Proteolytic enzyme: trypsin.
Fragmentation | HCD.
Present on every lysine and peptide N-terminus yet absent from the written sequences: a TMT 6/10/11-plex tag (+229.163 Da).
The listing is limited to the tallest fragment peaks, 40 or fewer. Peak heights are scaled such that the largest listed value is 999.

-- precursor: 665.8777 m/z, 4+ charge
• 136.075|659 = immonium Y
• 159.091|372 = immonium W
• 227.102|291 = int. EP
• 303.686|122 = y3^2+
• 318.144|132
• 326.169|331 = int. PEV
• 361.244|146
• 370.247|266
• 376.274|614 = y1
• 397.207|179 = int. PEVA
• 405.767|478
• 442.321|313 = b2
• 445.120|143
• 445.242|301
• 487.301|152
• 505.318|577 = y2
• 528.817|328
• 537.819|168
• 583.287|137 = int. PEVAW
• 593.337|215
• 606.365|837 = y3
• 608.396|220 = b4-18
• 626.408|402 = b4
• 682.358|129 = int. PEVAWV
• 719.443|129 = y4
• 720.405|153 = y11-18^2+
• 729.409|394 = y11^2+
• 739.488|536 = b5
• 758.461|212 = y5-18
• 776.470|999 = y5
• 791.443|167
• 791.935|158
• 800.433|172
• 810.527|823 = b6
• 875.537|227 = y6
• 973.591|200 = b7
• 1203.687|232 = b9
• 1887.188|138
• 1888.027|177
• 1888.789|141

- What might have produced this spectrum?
  VIPSIAYTEPEVAWVGLTEK
Posterior probability: 0.90

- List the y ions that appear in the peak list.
  y1, y2, y3, y4, y5, y6 and y11.